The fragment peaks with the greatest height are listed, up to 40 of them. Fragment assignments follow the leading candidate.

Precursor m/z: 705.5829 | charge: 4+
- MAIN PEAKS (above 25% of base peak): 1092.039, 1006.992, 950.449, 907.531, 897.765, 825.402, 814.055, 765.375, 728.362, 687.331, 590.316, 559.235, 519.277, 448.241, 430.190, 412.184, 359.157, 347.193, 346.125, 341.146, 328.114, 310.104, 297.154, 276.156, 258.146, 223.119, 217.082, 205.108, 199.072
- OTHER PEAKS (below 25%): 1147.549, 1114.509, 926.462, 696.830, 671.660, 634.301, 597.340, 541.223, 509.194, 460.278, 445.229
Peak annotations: 276.156 = y2 | 347.193 = y3 | 460.278 = y4 | 597.340 = y5 | 926.462 = y9 | 950.449 = y17(2+) | 1006.992 = y18(2+) | 671.660 = y18(3+) | 1092.039 = y20(2+) | 728.362 = y20(3+) | 217.082 = b2 | 346.125 = b3 | 509.194 = b4 | 258.146 = y2-H2O | 1147.549 = y21-NH3(2+) | 199.072 = b2-H2O | 328.114 = b3-H2O
Suggested sequence: [Acetyl]-SSEYQGLLNSKDREDESNGAHLAEK
Chance of being right: 0.99
Modifications: acetylation on the N-terminus | Formula: C116H183N35O47 | Theoretical neutral mass: 2818.3006 Da | Error: +0.7 ppm | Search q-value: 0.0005 | Protein: COPI associated protein (PF3D7_1409400, Q8IM01)

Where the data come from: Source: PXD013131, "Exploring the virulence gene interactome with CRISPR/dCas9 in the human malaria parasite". The sample was taken from Plasmodium falciparum 3D7. Recorded for this sample: strain: 3D7. Digestion was done with trypsin. Acquired on Q Exactive HF-X with HCD.